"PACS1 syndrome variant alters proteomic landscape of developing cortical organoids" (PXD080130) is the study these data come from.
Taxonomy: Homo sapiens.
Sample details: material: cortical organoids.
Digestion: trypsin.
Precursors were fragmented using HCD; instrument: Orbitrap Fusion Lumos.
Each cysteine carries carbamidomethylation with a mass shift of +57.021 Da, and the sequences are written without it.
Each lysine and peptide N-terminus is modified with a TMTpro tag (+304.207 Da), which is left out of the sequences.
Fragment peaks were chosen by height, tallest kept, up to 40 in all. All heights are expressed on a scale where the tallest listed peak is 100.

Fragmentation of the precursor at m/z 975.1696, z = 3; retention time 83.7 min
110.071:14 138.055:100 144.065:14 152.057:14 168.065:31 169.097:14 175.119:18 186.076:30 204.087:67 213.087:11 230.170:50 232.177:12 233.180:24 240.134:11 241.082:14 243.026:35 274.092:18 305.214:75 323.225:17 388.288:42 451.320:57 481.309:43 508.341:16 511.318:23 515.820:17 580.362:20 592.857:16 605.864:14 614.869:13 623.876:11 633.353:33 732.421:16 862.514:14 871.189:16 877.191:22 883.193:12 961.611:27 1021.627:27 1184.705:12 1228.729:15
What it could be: {"SKQS[Phospho]PIST[Phospho]PTS[Phospho]PGSLRK": 0.60, "S[Phospho]KQSPIST[Phospho]PTS[Phospho]PGSLRK": 0.10, "SKQS[Phospho]PIS[Phospho]TPTS[Phospho]PGSLRK": 0.10}
These differ only in where the modification sits.
Source protein: Neuronal migration protein doublecortin (DCX, O43602); Protein's organism: Homo sapiens
Peak identities (best match): 305.214 = cleaved tag, 451.320 = y(1), 481.309 = y(6) 2+, 511.318 = b(4)-H3PO4 2+, 515.820 = y(7)-H3PO4 2+, 614.869 = y(9)-H3PO4 2+, 961.611 = y(6), 1021.627 = b(4)-H3PO4, 1228.729 = y(9)-H3PO4